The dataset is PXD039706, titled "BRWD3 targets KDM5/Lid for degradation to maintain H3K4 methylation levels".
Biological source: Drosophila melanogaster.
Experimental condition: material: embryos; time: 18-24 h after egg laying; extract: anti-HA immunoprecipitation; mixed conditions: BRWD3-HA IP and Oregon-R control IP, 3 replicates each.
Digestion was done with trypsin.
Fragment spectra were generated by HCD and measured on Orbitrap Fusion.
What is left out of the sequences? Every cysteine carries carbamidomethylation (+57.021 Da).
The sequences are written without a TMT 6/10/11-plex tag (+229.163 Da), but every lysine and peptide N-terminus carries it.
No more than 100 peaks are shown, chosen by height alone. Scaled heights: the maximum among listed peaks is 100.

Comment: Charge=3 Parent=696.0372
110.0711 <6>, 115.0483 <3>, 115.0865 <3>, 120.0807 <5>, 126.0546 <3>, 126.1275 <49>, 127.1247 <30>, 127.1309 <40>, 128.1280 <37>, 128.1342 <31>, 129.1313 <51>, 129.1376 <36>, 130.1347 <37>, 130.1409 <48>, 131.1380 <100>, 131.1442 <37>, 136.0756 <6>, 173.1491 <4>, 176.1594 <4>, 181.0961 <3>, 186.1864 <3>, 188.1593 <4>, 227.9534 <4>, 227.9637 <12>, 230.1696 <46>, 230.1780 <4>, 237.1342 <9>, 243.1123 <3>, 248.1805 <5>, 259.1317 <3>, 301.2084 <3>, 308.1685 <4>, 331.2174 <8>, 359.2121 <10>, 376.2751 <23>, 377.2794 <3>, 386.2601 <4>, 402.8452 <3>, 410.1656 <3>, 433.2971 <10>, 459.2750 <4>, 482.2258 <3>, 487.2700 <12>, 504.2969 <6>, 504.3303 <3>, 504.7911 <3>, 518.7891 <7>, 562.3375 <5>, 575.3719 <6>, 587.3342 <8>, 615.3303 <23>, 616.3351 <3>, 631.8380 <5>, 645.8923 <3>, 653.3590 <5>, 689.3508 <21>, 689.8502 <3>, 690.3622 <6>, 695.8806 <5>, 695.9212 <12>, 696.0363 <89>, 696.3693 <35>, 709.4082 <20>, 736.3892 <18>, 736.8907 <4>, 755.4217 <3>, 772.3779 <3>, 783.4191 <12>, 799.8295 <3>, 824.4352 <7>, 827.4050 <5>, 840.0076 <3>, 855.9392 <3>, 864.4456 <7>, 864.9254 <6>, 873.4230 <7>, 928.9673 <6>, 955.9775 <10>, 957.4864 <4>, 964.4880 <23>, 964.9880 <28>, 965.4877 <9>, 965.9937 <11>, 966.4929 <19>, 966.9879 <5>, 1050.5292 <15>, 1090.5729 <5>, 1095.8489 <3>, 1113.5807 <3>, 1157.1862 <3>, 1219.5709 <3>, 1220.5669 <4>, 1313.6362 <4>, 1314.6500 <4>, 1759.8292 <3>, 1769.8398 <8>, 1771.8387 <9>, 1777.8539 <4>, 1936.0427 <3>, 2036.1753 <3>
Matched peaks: 376.28 [y1], 433.30 [y2], 562.34 [y3], 709.41 [y4], 824.44 [y5], 1050.53 [y7], 736.39 [y11^2], 864.45 [y13^2], 359.21 [b1], 487.27 [b2], 615.33 [b3], 783.42 [b5], 518.79 [b7^2], 631.84 [b9^2], 689.35 [b10^2], 827.41 [b12^2], 855.94 [y13-NH3^2], 331.22 [a1], 459.28 [a2], 587.33 [a3], 755.42 [a5], 696.04 [precursor^3], 120.08 [imm. F], 230.17 [intact tag], 126.13 [reporter ion], 127.12 [reporter ion], 127.13 [reporter ion], 128.13 [reporter ion], 128.13 [reporter ion], 129.13 [reporter ion], 129.14 [reporter ion], 130.13 [reporter ion], 130.14 [reporter ion], 131.14 [reporter ion], 131.14 [reporter ion], 377.28 [y1 iso1], 616.34 [b3 iso1], 689.85 [b10^2 iso1], 696.37 [precursor^3 iso1], 736.89 [y11^2 iso1]
Potential peptides:
#1 EQQPAPRPEDFEGK (0.99)
PTMs: only the fixed ones
Theoretical neutral mass: 2085.0897 Da
Error: +0.1 ppm
Intensity explained: 73%
Cleavages seen: 10 of 13
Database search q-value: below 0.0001
Residues whose order the peaks leave open: P4-A5, P6-R7, P8-E9